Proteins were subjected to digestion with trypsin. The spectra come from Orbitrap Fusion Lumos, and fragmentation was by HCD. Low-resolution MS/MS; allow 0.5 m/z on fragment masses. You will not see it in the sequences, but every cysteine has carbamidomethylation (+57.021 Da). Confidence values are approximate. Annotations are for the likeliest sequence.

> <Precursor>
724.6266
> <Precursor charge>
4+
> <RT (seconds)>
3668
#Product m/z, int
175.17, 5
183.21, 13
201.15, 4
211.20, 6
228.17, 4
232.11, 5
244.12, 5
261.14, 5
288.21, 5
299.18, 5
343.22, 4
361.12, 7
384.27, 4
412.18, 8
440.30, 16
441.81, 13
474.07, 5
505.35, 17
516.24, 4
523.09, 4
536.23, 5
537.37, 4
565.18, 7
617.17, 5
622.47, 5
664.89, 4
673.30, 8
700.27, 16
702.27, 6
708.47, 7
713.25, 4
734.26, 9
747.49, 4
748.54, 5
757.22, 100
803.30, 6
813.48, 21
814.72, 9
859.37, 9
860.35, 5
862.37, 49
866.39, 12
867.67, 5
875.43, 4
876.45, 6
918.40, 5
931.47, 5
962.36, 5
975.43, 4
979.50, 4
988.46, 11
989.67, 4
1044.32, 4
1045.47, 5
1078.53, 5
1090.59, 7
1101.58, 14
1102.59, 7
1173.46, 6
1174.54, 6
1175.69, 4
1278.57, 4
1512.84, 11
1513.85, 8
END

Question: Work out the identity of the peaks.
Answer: y1 (175.17), y4 (536.23), y5 (673.30), y6 (859.37), y7 (988.46), y8 (1101.58), y10(2+) (664.89), y11(2+) (708.47), y12 (1512.84), y12(2+) (757.22), y12(3+) (505.35), y14(2+) (862.37), b2 (244.12), b4 (440.30), b6 (700.27), b9 (1044.32), b10 (1173.46), b7 or y13(2+) (813.48), y6 M+1 (860.35), y8 M+1 (1102.59), y12 M+1 (1513.85)

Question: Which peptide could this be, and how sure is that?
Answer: KDPVPYICAEPLPSNILEWHYVVR
Confidence in the match: 99%

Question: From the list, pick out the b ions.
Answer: b2, b4, b6, b9 and b10.

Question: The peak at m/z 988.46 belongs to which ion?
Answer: m/z 988.46 = y7; the last 7 residues (EWHYVVR), charge 1+.

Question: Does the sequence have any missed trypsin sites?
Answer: The chain stayed uncut after K1, which makes 1.

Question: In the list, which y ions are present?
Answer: y1, y4, y5, y6, y7, y8, y10, y11, y12 and y14.